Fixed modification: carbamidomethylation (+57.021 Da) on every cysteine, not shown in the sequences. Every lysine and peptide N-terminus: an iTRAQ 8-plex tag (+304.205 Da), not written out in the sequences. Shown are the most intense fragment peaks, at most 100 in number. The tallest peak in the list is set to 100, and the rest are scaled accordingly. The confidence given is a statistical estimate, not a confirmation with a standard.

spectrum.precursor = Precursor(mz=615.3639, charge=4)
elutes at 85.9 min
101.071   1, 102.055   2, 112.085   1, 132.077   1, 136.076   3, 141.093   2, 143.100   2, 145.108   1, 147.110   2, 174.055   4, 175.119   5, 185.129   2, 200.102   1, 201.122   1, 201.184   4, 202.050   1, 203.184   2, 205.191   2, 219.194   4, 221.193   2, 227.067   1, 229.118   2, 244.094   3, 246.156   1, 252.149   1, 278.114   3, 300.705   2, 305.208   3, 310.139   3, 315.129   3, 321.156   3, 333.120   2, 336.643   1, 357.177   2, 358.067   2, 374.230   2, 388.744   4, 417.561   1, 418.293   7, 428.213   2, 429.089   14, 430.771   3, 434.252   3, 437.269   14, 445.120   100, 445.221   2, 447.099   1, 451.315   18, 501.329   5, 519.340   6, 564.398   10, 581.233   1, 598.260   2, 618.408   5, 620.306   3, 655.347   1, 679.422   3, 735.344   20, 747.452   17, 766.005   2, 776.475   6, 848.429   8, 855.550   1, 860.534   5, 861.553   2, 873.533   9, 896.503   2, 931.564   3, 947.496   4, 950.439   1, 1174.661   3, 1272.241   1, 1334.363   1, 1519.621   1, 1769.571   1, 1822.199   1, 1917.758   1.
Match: LTVELAQDLLANPPDLK (near certain, 99%)
Modified residues: only the fixed ones
Elemental formula: C97[13C]14H188N26[15N]2O33
Theoretical neutral mass: 2457.4304 Da
Precursor mass error: -1.6 ppm
Explained intensity: 34%
Protein: Zinc finger, SWIM-type containing 8 (Zswim8, A0A8I6B124)
Observed mass: 2457.426 Da
Order not fixed by the main ion series: Q7-D8, L9-N12
Ion assignments:
- 101.071: Imm-Q
- 102.055: Imm-E
- 305.208: cleaved tag
- 310.139: internal PPD
- 315.129: internal AQD
- 357.177: internal QDL
- 388.744: y4++
- 418.293: b1
- 428.213: internal LAQD
- 437.269: y5++
- 451.315: y1
- 501.329: b2-H2O
- 519.340: b2
- 564.398: y2
- 618.408: b3
- 679.422: y3
- 747.452: b4
- 776.475: y4
- 860.534: b5
- 873.533: y5
- 931.564: b6
- 1174.661: b8

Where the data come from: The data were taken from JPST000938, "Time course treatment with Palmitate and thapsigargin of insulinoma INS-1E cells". The sample was sourced from Rattus rattus. Recorded for this sample: material: INS-1E insulinoma cells; strain: INS-1E. Digestion of the proteins employed trypsin. Mass spectrometer: LTQ Orbitrap Velos. Fragmentation method: HCD.